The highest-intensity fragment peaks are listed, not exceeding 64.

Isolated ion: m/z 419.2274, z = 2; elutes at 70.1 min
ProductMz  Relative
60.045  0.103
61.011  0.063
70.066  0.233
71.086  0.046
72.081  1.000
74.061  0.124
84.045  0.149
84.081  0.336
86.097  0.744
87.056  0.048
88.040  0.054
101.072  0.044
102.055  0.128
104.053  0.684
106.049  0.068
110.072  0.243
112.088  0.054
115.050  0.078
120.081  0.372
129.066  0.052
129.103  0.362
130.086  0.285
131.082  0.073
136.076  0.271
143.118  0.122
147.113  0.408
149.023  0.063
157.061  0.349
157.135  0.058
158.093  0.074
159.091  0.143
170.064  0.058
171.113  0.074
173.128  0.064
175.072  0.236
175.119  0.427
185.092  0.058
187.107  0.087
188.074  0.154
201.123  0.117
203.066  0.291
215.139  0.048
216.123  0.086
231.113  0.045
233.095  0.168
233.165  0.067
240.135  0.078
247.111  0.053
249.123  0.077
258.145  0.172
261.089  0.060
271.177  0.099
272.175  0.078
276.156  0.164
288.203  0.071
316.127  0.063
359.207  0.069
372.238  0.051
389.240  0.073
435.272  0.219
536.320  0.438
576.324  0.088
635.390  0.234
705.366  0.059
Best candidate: SDVTFLR 99%
Modified residues: none; Precursor error: +1.2 ppm; Protein: Nucleoporin ndc-1 (npp-22, Q8I4N3); Organism: Caenorhabditis elegans; Observed mass: 836.440 Da
Labelled peaks: [(175.12, "y1"), (288.20, "y2"), (435.27, "y3"), (536.32, "y4"), (635.39, "y5"), (203.07, "b2"), (158.09, "y1-NH3"), (271.18, "y2-NH3"), (60.05, "a1"), (175.07, "a2"), (72.08, "immonium V"), (74.06, "immonium T"), (86.10, "immonium L/I"), (88.04, "immonium D"), (112.09, "immonium R-NH3"), (120.08, "immonium F")]

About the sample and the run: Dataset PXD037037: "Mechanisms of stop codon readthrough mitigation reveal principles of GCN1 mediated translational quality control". Organisms in this study: Caenorhabditis elegans and Homo sapiens. Digestion of the proteins employed trypsin. Spectra were acquired by HCD fragmentation; the instrument was Q Exactive HF.